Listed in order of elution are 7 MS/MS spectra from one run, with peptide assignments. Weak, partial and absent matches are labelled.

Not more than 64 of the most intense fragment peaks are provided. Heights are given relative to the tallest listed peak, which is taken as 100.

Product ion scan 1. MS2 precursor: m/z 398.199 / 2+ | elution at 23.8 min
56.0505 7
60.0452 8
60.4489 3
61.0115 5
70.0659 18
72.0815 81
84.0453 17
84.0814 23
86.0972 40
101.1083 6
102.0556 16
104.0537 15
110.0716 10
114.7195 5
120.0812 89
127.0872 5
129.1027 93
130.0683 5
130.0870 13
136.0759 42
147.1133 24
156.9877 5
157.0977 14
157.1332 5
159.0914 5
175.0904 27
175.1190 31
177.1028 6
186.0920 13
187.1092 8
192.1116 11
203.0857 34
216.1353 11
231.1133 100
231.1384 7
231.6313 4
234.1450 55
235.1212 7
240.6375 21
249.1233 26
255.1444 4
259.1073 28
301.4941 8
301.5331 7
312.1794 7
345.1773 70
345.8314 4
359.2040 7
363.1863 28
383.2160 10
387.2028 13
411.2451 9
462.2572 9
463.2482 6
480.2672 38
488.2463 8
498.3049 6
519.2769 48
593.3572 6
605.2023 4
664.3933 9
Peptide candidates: {"EFGVESK": "90%"}
PTMs: none
Peak annotations:
  60.0452 immonium S
  72.0815 immonium V
  84.0453 immonium E-H2O
  84.0814 immonium K-NH3
  101.1083 immonium K
  102.0556 a1
  120.0812 immonium F
  129.1027 y1-H2O
  130.0870 y1-NH3
  147.1133 y1
  157.0977 internal GV
  216.1353 y2-H2O
  231.6313 y4^2
  234.1450 y2
  249.1233 a2
  259.1073 b2-H2O
  345.1773 y3-H2O
  363.1863 y3
  462.2572 y4
  519.2769 y5

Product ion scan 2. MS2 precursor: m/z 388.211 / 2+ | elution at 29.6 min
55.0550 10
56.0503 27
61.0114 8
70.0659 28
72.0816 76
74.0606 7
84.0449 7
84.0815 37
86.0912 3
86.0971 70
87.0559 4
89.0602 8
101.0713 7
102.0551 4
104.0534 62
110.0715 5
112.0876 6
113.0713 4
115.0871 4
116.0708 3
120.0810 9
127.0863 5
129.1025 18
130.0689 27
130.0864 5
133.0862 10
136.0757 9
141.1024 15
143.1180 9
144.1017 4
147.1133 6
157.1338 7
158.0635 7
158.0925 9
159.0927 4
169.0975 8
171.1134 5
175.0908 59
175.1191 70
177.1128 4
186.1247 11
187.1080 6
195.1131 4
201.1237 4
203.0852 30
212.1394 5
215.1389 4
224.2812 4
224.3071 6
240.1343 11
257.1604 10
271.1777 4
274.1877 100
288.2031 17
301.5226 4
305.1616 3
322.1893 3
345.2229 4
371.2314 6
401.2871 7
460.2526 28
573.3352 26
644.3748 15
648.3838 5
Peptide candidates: {"MALGEVR": "80%"}
Peak annotations:
  72.0816 immonium V
  84.0449 immonium E-H2O
  86.0971 immonium L/I
  102.0551 immonium E
  104.0534 immonium M
  112.0876 immonium R-NH3
  143.1180 internal LG-CO
  158.0925 y1-NH3
  171.1134 internal LG
  175.0908 a2
  175.1191 y1
  203.0852 b2
  257.1604 y2-NH3
  274.1877 y2
  460.2526 y4
  573.3352 y5
  644.3748 y6

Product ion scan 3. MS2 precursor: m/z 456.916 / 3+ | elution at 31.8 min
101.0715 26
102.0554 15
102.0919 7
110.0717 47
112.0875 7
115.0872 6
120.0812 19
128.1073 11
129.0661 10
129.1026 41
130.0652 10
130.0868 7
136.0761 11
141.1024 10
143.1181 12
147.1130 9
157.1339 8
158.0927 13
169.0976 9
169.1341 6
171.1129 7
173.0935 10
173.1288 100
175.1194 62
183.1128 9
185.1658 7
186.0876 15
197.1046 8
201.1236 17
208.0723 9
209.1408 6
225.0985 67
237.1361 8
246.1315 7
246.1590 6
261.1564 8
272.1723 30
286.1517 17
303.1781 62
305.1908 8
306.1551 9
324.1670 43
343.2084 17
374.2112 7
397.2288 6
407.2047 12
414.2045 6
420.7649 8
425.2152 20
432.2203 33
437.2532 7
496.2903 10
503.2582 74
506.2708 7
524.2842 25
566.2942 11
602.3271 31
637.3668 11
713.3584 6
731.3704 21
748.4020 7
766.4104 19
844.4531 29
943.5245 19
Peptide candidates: {"TVSHVLEVAEQR as its M+1 isotope": "90%"}
PTMs: none
Peak annotations:
  101.0715 immonium Q
  102.0554 immonium E
  110.0717 immonium H
  112.0875 immonium R-NH3
  143.1181 internal VA-CO
  158.0927 y1-NH3
  171.1129 internal VA
  173.1288 a2
  175.1194 y1
  183.1128 b2-H2O
  197.1046 internal SH-CO
  201.1236 b2
  209.1408 internal HV-CO
  225.0985 internal SH
  237.1361 internal HV
  286.1517 y2-NH3
  303.1781 y2
  306.1551 internal VSH-H2O
  324.1670 internal VSH
  407.2047 b4-H2O
  425.2152 b4
  432.2203 y3
  437.2532 internal SHVL
  496.2903 a5
  503.2582 y4
  506.2708 b5-H2O
  524.2842 b5
  602.3271 y5
  637.3668 b6
  713.3584 y6-H2O
  731.3704 y6
  748.4020 b7-H2O
  766.4104 b7
  844.4531 y7
  943.5245 y8

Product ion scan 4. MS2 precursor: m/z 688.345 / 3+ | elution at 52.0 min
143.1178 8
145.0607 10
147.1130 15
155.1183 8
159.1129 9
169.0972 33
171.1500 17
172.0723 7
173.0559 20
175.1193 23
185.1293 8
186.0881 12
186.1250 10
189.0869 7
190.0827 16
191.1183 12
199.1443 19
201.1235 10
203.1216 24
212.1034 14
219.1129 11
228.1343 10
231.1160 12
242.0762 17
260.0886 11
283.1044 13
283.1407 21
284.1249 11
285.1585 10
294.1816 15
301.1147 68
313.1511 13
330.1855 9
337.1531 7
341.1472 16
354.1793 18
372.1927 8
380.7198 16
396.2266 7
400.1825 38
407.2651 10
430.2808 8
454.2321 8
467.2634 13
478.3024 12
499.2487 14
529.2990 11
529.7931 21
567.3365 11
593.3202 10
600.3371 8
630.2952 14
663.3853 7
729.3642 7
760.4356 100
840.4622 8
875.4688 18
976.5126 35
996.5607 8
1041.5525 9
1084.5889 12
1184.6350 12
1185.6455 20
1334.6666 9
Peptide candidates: unknown

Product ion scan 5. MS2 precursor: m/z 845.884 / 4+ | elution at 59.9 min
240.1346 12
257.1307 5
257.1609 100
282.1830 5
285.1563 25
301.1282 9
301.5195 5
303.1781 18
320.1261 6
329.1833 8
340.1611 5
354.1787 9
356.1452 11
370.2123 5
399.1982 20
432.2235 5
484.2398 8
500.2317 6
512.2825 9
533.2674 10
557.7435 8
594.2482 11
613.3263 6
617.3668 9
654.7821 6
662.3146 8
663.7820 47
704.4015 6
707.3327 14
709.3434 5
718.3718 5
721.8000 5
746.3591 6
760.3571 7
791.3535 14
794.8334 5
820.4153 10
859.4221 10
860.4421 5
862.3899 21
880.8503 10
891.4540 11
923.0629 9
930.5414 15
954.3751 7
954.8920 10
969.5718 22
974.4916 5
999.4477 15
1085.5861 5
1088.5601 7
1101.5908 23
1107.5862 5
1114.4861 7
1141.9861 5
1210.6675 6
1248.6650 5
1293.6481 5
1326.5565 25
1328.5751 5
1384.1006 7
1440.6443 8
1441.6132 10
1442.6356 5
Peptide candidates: not identified

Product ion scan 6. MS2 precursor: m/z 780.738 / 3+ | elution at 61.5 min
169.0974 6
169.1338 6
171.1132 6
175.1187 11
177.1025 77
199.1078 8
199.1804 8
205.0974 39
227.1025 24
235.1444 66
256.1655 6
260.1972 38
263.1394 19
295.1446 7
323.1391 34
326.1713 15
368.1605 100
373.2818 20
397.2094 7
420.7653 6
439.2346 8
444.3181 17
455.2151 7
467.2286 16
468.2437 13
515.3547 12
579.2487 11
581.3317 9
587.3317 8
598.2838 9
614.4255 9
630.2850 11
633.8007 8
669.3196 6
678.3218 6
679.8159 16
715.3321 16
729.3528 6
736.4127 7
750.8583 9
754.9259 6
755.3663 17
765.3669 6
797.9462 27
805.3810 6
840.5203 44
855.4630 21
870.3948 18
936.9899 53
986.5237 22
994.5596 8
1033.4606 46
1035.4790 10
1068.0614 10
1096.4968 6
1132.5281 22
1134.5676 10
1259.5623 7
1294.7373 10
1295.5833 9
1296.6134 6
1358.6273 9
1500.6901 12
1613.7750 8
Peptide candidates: unassigned

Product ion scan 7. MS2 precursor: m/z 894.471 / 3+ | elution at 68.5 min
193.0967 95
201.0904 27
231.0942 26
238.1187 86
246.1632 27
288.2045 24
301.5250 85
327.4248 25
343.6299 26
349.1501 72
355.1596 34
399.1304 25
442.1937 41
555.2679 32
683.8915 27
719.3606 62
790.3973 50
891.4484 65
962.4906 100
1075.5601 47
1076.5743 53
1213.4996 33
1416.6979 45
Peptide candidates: no confident match

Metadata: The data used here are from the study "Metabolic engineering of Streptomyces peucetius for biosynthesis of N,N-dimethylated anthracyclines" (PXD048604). Source organism: Streptomyces peucetius subsp. caesius. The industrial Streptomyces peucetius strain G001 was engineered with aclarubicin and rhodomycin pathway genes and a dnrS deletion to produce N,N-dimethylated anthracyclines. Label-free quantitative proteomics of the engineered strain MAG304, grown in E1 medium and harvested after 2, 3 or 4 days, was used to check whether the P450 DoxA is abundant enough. The proteins were cleaved with trypsin. Precursors were fragmented using HCD; instrument: Q Exactive HF.